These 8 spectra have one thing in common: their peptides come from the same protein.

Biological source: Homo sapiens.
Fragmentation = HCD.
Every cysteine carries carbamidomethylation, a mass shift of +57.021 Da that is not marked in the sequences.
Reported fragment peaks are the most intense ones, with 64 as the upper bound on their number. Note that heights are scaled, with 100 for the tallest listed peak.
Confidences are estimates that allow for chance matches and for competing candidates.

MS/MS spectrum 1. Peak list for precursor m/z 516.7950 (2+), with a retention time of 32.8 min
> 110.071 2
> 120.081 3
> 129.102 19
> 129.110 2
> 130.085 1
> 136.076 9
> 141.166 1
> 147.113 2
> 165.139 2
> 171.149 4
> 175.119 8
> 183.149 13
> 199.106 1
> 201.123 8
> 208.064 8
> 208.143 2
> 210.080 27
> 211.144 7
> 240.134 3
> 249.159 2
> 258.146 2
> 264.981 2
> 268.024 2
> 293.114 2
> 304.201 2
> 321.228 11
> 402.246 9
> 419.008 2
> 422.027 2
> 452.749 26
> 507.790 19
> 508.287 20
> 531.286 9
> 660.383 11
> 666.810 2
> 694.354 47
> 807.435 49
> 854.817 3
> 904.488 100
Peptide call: KPLYENLR, high
Explained peaks:
> 110.071 2 "unassigned"
> 120.081 3 "unassigned"
> 129.102 19 "unassigned"
> 129.110 2 "unassigned"
> 130.085 1 "unassigned"
> 136.076 9 "immonium Y"
> 141.166 1 "unassigned"
> 147.113 2 "unassigned"
> 165.139 2 "unassigned"
> 171.149 4 "unassigned"
> 175.119 8 "y1"
> 183.149 13 "internal PL-CO"
> 199.106 1 "unassigned"
> 201.123 8 "unassigned"
> 208.064 8 "unassigned"
> 208.143 2 "b2-H2O"
> 210.080 27 "unassigned"
> 211.144 7 "internal PL"
> 240.134 3 "unassigned"
> 249.159 2 "unassigned"
> 258.146 2 "unassigned"
> 264.981 2 "unassigned"
> 268.024 2 "unassigned"
> 293.114 2 "internal YE"
> 304.201 2 "unassigned"
> 321.228 11 "b3-H2O"
> 402.246 9 "y3"
> 419.008 2 "unassigned"
> 422.027 2 "unassigned"
> 452.749 26 "y7++"
> 507.790 19 "prec-H2O++"
> 508.287 20 "prec-NH3++"
> 531.286 9 "y4"
> 660.383 11 "unassigned"
> 666.810 2 "unassigned"
> 694.354 47 "y5"
> 807.435 49 "y6"
> 854.817 3 "unassigned"
> 904.488 100 "y7"

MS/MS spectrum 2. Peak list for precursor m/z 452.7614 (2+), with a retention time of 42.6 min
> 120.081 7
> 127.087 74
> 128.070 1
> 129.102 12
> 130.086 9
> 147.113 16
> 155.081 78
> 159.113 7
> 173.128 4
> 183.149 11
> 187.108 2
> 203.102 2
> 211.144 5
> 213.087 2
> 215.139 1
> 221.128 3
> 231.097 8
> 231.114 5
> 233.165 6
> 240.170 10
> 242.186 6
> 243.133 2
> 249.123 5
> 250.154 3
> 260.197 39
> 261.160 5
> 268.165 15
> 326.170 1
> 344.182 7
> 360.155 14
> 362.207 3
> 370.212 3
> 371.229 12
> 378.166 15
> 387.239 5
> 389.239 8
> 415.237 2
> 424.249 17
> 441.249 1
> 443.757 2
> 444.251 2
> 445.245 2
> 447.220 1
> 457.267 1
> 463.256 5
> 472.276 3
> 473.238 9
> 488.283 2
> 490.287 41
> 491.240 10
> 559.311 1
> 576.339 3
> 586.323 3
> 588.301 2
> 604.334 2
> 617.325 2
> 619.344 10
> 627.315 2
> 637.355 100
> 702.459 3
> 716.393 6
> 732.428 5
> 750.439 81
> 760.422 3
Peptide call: GPLFTELK, high
Explained peaks:
> 120.081 7 "immonium F"
> 127.087 74 "a2"
> 128.070 1 "unassigned"
> 129.102 12 "y1-H2O"
> 130.086 9 "y1-NH3"
> 147.113 16 "y1"
> 155.081 78 "b2"
> 159.113 7 "unassigned"
> 173.128 4 "unassigned"
> 183.149 11 "internal PL-CO"
> 187.108 2 "unassigned"
> 203.102 2 "internal TE-CO"
> 211.144 5 "internal PL"
> 213.087 2 "internal TE-H2O"
> 215.139 1 "internal EL-CO"
> 221.128 3 "internal FT-CO"
> 231.097 8 "internal TE"
> 231.114 5 "internal FT-H2O"
> 233.165 6 "internal LF-CO"
> 240.170 10 "a3"
> 242.186 6 "y2-H2O"
> 243.133 2 "internal EL"
> 249.123 5 "internal FT"
> 250.154 3 "b3-H2O"
> 260.197 39 "y2"
> 261.160 5 "internal LF"
> 268.165 15 "b3"
> 326.170 1 "internal TEL-H2O"
> 344.182 7 "internal TEL"
> 360.155 14 "internal FTE-H2O"
> 362.207 3 "internal LFT"
> 370.212 3 "unassigned"
> 371.229 12 "y3-H2O"
> 378.166 15 "internal FTE"
> 387.239 5 "a4"
> 389.239 8 "y3"
> 415.237 2 "b4"
> 424.249 17 "y7++"
> 441.249 1 "unassigned"
> 443.757 2 "prec-H2O++"
> 444.251 2 "prec-NH3++"
> 445.245 2 "unassigned"
> 447.220 1 "unassigned"
> 457.267 1 "unassigned"
> 463.256 5 "unassigned"
> 472.276 3 "y4-H2O"
> 473.238 9 "unassigned"
> 488.283 2 "unassigned"
> 490.287 41 "y4"
> 491.240 10 "unassigned"
> 559.311 1 "unassigned"
> 576.339 3 "unassigned"
> 586.323 3 "unassigned"
> 588.301 2 "internal PLFTE"
> 604.334 2 "unassigned"
> 617.325 2 "unassigned"
> 619.344 10 "y5-H2O"
> 627.315 2 "b6-H2O"
> 637.355 100 "y5"
> 702.459 3 "unassigned"
> 716.393 6 "unassigned"
> 732.428 5 "y6-H2O"
> 750.439 81 "y6"
> 760.422 3 "unassigned"

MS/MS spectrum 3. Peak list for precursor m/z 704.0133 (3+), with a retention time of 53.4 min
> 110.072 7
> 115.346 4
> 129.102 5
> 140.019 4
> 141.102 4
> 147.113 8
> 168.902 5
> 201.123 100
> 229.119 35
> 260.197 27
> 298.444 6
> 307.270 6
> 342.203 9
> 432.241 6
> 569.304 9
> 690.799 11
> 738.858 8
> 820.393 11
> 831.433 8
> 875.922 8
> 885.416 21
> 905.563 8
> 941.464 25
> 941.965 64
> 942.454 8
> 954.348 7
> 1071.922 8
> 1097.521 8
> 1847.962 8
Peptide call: DILEYIHEHEYVHGDIK, high
Explained peaks:
> 110.072 7 "immonium H"
> 115.346 4 "unassigned"
> 129.102 5 "y1-H2O"
> 140.019 4 "unassigned"
> 141.102 4 "unassigned"
> 147.113 8 "y1"
> 168.902 5 "unassigned"
> 201.123 100 "a2"
> 229.119 35 "b2"
> 260.197 27 "y2"
> 298.444 6 "unassigned"
> 307.270 6 "unassigned"
> 342.203 9 "b3"
> 432.241 6 "y4"
> 569.304 9 "y5"
> 690.799 11 "unassigned"
> 738.858 8 "y12++"
> 820.393 11 "y13++"
> 831.433 8 "y7"
> 875.922 8 "y14-H2O++"
> 885.416 21 "unassigned"
> 905.563 8 "unassigned"
> 941.464 25 "y15++"
> 941.965 64 "unassigned"
> 942.454 8 "y8-H2O"
> 954.348 7 "unassigned"
> 1071.922 8 "unassigned"
> 1097.521 8 "y9"
> 1847.962 8 "unassigned"

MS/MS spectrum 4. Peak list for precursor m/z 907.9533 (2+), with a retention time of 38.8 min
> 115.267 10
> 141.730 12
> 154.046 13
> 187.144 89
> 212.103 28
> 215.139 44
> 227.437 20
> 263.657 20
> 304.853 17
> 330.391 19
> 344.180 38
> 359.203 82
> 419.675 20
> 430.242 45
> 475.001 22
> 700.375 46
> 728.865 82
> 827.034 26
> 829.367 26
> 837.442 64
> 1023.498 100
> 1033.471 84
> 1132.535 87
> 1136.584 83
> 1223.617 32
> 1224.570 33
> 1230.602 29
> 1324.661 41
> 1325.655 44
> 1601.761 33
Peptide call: TIEFTSIDAHNGVAPSR, high
Explained peaks:
> 115.267 10 "unassigned"
> 141.730 12 "unassigned"
> 154.046 13 "unassigned"
> 187.144 89 "a2"
> 212.103 28 "unassigned"
> 215.139 44 "b2"
> 227.437 20 "unassigned"
> 263.657 20 "unassigned"
> 304.853 17 "unassigned"
> 330.391 19 "unassigned"
> 344.180 38 "b3"
> 359.203 82 "y3"
> 419.675 20 "unassigned"
> 430.242 45 "y4"
> 475.001 22 "unassigned"
> 700.375 46 "y7"
> 728.865 82 "b14++"
> 827.034 26 "unassigned"
> 829.367 26 "unassigned"
> 837.442 64 "y8"
> 1023.498 100 "y10"
> 1033.471 84 "unassigned"
> 1132.535 87 "unassigned"
> 1136.584 83 "y11"
> 1223.617 32 "y12"
> 1224.570 33 "unassigned"
> 1230.602 29 "unassigned"
> 1324.661 41 "y13"
> 1325.655 44 "y13 13C"
> 1601.761 33 "unassigned"

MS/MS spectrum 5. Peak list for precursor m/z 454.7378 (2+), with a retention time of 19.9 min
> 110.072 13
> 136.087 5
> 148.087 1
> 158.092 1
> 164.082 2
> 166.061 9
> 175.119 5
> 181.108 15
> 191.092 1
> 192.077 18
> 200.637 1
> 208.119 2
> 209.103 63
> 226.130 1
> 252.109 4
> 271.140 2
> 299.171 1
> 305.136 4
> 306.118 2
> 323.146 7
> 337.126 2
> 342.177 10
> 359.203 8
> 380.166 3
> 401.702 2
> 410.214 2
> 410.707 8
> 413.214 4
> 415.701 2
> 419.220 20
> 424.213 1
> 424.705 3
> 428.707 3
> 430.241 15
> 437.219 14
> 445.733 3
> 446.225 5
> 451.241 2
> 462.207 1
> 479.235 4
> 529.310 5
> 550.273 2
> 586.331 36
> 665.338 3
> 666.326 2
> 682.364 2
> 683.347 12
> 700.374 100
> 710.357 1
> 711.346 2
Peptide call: AHNGVAPSR, high
Explained peaks:
> 110.072 13 "immonium H"
> 136.087 5 "unassigned"
> 148.087 1 "unassigned"
> 158.092 1 "y1-NH3"
> 164.082 2 "unassigned"
> 166.061 9 "unassigned"
> 175.119 5 "y1"
> 181.108 15 "a2"
> 191.092 1 "b2-H2O"
> 192.077 18 "unassigned"
> 200.637 1 "unassigned"
> 208.119 2 "unassigned"
> 209.103 63 "b2"
> 226.130 1 "unassigned"
> 252.109 4 "internal HN"
> 271.140 2 "internal NGV"
> 299.171 1 "unassigned"
> 305.136 4 "b3-H2O"
> 306.118 2 "b3-NH3"
> 323.146 7 "b3"
> 337.126 2 "unassigned"
> 342.177 10 "y3-NH3"
> 359.203 8 "y3"
> 380.166 3 "b4"
> 401.702 2 "unassigned"
> 410.214 2 "y8-H2O++"
> 410.707 8 "y8-NH3++"
> 413.214 4 "y4-NH3"
> 415.701 2 "unassigned"
> 419.220 20 "y8++"
> 424.213 1 "unassigned"
> 424.705 3 "unassigned"
> 428.707 3 "unassigned"
> 430.241 15 "y4"
> 437.219 14 "unassigned"
> 445.733 3 "prec-H2O++"
> 446.225 5 "prec-NH3++"
> 451.241 2 "a5"
> 462.207 1 "b5-NH3"
> 479.235 4 "b5"
> 529.310 5 "y5"
> 550.273 2 "b6"
> 586.331 36 "y6"
> 665.338 3 "unassigned"
> 666.326 2 "unassigned"
> 682.364 2 "y7-H2O"
> 683.347 12 "y7-NH3"
> 700.374 100 "y7"
> 710.357 1 "unassigned"
> 711.346 2 "unassigned"

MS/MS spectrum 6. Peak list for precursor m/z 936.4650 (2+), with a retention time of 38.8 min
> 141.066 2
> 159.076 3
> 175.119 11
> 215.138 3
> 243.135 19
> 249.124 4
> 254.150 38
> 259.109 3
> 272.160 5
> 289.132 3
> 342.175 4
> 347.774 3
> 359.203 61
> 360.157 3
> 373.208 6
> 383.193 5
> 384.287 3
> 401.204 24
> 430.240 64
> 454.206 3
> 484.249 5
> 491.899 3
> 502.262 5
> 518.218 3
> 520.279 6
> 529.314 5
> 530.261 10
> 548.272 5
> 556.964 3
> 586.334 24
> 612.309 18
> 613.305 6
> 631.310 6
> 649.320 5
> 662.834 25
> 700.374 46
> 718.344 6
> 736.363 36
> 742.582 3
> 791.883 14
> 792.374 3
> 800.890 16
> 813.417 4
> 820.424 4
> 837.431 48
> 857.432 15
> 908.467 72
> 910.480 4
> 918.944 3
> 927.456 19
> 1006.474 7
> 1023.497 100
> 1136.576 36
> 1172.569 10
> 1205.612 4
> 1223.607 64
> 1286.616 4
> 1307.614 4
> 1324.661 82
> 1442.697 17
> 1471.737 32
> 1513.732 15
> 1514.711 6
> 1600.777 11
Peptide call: GTIEFTSIDAHNGVAPSR, high
Explained peaks:
> 141.066 2 "b2-H2O"
> 159.076 3 "b2"
> 175.119 11 "y1"
> 215.138 3 "internal TI"
> 243.135 19 "internal IE"
> 249.124 4 "internal FT"
> 254.150 38 "b3-H2O"
> 259.109 3 "unassigned"
> 272.160 5 "b3"
> 289.132 3 "unassigned"
> 342.175 4 "y3-NH3"
> 347.774 3 "unassigned"
> 359.203 61 "y3"
> 360.157 3 "unassigned"
> 373.208 6 "a4"
> 383.193 5 "b4-H2O"
> 384.287 3 "unassigned"
> 401.204 24 "b4"
> 430.240 64 "y4"
> 454.206 3 "unassigned"
> 484.249 5 "unassigned"
> 491.899 3 "unassigned"
> 502.262 5 "unassigned"
> 518.218 3 "unassigned"
> 520.279 6 "a5"
> 529.314 5 "y5"
> 530.261 10 "b5-H2O"
> 548.272 5 "b5"
> 556.964 3 "unassigned"
> 586.334 24 "y6"
> 612.309 18 "y12++"
> 613.305 6 "unassigned"
> 631.310 6 "b6-H2O"
> 649.320 5 "b6"
> 662.834 25 "y13++"
> 700.374 46 "y7"
> 718.344 6 "b7-H2O"
> 736.363 36 "b7"
> 742.582 3 "unassigned"
> 791.883 14 "y15-H2O++"
> 792.374 3 "y15-NH3++"
> 800.890 16 "y15++"
> 813.417 4 "unassigned"
> 820.424 4 "unassigned"
> 837.431 48 "y8"
> 857.432 15 "y16++"
> 908.467 72 "y9"
> 910.480 4 "unassigned"
> 918.944 3 "unassigned"
> 927.456 19 "prec-H2O++"
> 1006.474 7 "y10-NH3"
> 1023.497 100 "y10"
> 1136.576 36 "y11"
> 1172.569 10 "b11"
> 1205.612 4 "y12-H2O"
> 1223.607 64 "y12"
> 1286.616 4 "b12"
> 1307.614 4 "unassigned"
> 1324.661 82 "y13"
> 1442.697 17 "b14"
> 1471.737 32 "y14"
> 1513.732 15 "b15"
> 1514.711 6 "unassigned"
> 1600.777 11 "y15"

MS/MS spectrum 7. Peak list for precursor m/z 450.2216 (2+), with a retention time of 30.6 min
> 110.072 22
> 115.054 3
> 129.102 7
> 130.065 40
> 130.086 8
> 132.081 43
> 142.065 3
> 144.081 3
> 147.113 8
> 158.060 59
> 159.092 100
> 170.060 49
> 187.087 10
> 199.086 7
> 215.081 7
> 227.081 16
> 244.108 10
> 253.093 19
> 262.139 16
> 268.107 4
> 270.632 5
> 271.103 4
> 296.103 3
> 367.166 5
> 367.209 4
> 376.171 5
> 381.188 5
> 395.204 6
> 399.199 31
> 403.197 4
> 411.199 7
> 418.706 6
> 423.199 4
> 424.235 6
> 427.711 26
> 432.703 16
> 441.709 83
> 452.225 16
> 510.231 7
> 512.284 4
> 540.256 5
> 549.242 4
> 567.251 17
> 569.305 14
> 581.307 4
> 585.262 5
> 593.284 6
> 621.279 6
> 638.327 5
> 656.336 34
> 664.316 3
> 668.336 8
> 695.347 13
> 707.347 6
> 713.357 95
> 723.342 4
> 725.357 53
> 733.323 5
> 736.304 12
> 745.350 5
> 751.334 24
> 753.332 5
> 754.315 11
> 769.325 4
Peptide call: WGSGLHDK, high
Explained peaks:
> 110.072 22 "immonium H"
> 115.054 3 "unassigned"
> 129.102 7 "y1-H2O"
> 130.065 40 "unassigned"
> 130.086 8 "y1-NH3"
> 132.081 43 "unassigned"
> 142.065 3 "unassigned"
> 144.081 3 "unassigned"
> 147.113 8 "y1"
> 158.060 59 "unassigned"
> 159.092 100 "immonium W"
> 170.060 49 "unassigned"
> 187.087 10 "unassigned"
> 199.086 7 "unassigned"
> 215.081 7 "unassigned"
> 227.081 16 "unassigned"
> 244.108 10 "b2"
> 253.093 19 "internal HD"
> 262.139 16 "y2"
> 268.107 4 "unassigned"
> 270.632 5 "unassigned"
> 271.103 4 "unassigned"
> 296.103 3 "unassigned"
> 367.166 5 "unassigned"
> 367.209 4 "unassigned"
> 376.171 5 "unassigned"
> 381.188 5 "y3-H2O"
> 395.204 6 "internal SGLH"
> 399.199 31 "y3"
> 403.197 4 "unassigned"
> 411.199 7 "unassigned"
> 418.706 6 "unassigned"
> 423.199 4 "internal GLHD"
> 424.235 6 "unassigned"
> 427.711 26 "unassigned"
> 432.703 16 "unassigned"
> 441.709 83 "prec-NH3++"
> 452.225 16 "unassigned"
> 510.231 7 "unassigned"
> 512.284 4 "y4"
> 540.256 5 "unassigned"
> 549.242 4 "unassigned"
> 567.251 17 "unassigned"
> 569.305 14 "y5"
> 581.307 4 "unassigned"
> 585.262 5 "unassigned"
> 593.284 6 "unassigned"
> 621.279 6 "unassigned"
> 638.327 5 "y6-H2O"
> 656.336 34 "y6"
> 664.316 3 "unassigned"
> 668.336 8 "unassigned"
> 695.347 13 "y7-H2O"
> 707.347 6 "unassigned"
> 713.357 95 "y7"
> 723.342 4 "unassigned"
> 725.357 53 "unassigned"
> 733.323 5 "unassigned"
> 736.304 12 "unassigned"
> 745.350 5 "unassigned"
> 751.334 24 "unassigned"
> 753.332 5 "b7"
> 754.315 11 "unassigned"
> 769.325 4 "unassigned"

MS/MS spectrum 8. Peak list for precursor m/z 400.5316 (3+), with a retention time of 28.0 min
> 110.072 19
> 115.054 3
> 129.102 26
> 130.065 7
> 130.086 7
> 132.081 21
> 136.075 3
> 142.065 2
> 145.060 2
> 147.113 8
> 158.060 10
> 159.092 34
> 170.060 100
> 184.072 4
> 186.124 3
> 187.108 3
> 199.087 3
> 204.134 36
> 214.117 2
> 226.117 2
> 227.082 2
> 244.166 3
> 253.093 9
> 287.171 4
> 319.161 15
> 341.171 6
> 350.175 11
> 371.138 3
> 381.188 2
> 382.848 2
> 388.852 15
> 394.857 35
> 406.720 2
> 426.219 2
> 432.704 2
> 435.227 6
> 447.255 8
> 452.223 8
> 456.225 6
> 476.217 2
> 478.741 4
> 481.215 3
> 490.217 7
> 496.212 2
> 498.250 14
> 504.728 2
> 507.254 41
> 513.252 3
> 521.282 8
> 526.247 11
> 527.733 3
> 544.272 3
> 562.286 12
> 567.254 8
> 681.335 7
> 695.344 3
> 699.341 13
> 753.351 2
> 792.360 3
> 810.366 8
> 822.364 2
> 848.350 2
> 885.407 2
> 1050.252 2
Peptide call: WGSGLHDKN(deam)GK, high
Explained peaks:
> 110.072 19 "immonium H"
> 115.054 3 "unassigned"
> 129.102 26 "y1-H2O"
> 130.065 7 "unassigned"
> 130.086 7 "y1-NH3"
> 132.081 21 "unassigned"
> 136.075 3 "unassigned"
> 142.065 2 "unassigned"
> 145.060 2 "internal GS"
> 147.113 8 "y1"
> 158.060 10 "unassigned"
> 159.092 34 "immonium W"
> 170.060 100 "unassigned"
> 184.072 4 "unassigned"
> 186.124 3 "y2-H2O"
> 187.108 3 "y2-NH3"
> 199.087 3 "unassigned"
> 204.134 36 "y2"
> 214.117 2 "unassigned"
> 226.117 2 "unassigned"
> 227.082 2 "unassigned"
> 244.166 3 "unassigned"
> 253.093 9 "internal HD"
> 287.171 4 "unassigned"
> 319.161 15 "y3"
> 341.171 6 "y6-H2O++"
> 350.175 11 "y6++"
> 371.138 3 "unassigned"
> 381.188 2 "internal HDK"
> 382.848 2 "unassigned"
> 388.852 15 "unassigned"
> 394.857 35 "prec-NH3+++"
> 406.720 2 "y7++"
> 426.219 2 "y8-H2O++"
> 432.704 2 "b8-NH3++"
> 435.227 6 "y8++"
> 447.255 8 "y4"
> 452.223 8 "unassigned"
> 456.225 6 "unassigned"
> 476.217 2 "unassigned"
> 478.741 4 "y9++"
> 481.215 3 "unassigned"
> 490.217 7 "b9-NH3++"
> 496.212 2 "internal HDKN(deam)"
> 498.250 14 "y10-H2O++"
> 504.728 2 "unassigned"
> 507.254 41 "y10++"
> 513.252 3 "unassigned"
> 521.282 8 "unassigned"
> 526.247 11 "unassigned"
> 527.733 3 "unassigned"
> 544.272 3 "y5-H2O"
> 562.286 12 "y5"
> 567.254 8 "unassigned"
> 681.335 7 "y6-H2O"
> 695.344 3 "unassigned"
> 699.341 13 "y6"
> 753.351 2 "unassigned"
> 792.360 3 "unassigned"
> 810.366 8 "unassigned"
> 822.364 2 "unassigned"
> 848.350 2 "unassigned"
> 885.407 2 "unassigned"
> 1050.252 2 "unassigned"

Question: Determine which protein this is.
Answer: Serine/threonine-protein kinase VRK1 (VRK1, Q99986).

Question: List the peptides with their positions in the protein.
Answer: GPLFTELK (78-85), WGSGLHDK (114-121), WGSGLHDKNGK (114-124), DILEYIHEHEYVHGDIK (163-179), GTIEFTSIDAHNGVAPSR (223-240), TIEFTSIDAHNGVAPSR (224-240), AHNGVAPSR (232-240), KPLYENLR (314-321).

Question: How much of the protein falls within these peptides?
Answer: They cover 16% of the protein, 62 of its 396 residues.